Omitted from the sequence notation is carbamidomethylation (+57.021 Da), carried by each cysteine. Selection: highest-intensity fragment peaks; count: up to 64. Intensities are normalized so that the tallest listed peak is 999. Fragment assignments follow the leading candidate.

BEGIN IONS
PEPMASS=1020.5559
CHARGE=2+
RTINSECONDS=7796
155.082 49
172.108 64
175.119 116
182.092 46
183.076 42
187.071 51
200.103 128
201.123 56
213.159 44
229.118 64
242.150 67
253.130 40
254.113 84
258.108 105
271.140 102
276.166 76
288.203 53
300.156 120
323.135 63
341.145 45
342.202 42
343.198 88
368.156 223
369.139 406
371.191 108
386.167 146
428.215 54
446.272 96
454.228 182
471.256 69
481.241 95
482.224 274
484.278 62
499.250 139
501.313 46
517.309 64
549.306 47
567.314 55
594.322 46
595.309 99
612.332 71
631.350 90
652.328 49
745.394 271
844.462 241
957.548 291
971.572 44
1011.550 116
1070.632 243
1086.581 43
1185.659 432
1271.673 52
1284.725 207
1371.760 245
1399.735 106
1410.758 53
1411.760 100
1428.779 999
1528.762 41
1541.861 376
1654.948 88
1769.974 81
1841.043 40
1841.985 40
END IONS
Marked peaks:
175.119	y1 +R
276.166	y2 +T
446.272	y4 +GI
517.309	y5 +A
631.350	y6 +N
745.394	y7 +N
844.462	y8 +V
957.548	y9 +L
1070.632	y10 +I
1185.659	y11 +D
1284.725	y12 +V
1371.760	y13 +S
1428.779	y14 +G
1541.861	y15 +L
1654.948	y16 +L
1769.974	y17 +D
200.103	b2 +QA
271.140	b3 +A
386.167	b4 +D
499.250	b5 +L
612.332	b6 +L
1410.758	y14-H2O
1411.760	y14-NH3
182.092	b2-H2O
183.076	b2-NH3
253.130	b3-H2O
254.113	b3-NH3
368.156	b4-H2O
369.139	b4-NH3
481.241	b5-H2O
482.224	b5-NH3
594.322	b6-H2O
595.309	b6-NH3
652.328	b7-NH3
172.108	a2
471.256	a5
1011.550	precursor-H2O++
187.071	internal AD
201.123	internal DL-CO
213.159	internal LV
229.118	internal DL
242.150	internal AGI
258.108	internal AAD
300.156	internal ADL
342.202	internal DLL
343.198	internal AGIT
371.191	internal AADL
Best hit: QAADLLGSVDILVNNAGITR - 0.99
Mods: none; Formula: C87H150N26O30; Error: -1.9 ppm; Cleavages seen: 17 of 19; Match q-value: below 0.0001; Protein's organism: Ruegeria pomeroyi; Order taken from the database: Q1-A2, G17-I18

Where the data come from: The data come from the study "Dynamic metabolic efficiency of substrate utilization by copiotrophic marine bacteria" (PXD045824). Organisms in this study: Alteromonas macleodii and Ruegeria pomeroyi DSS-3. Sample details: strain: DSS-3; material: cells; medium: glucose + acetate. Digestion: trypsin. MS instrument: Orbitrap Fusion.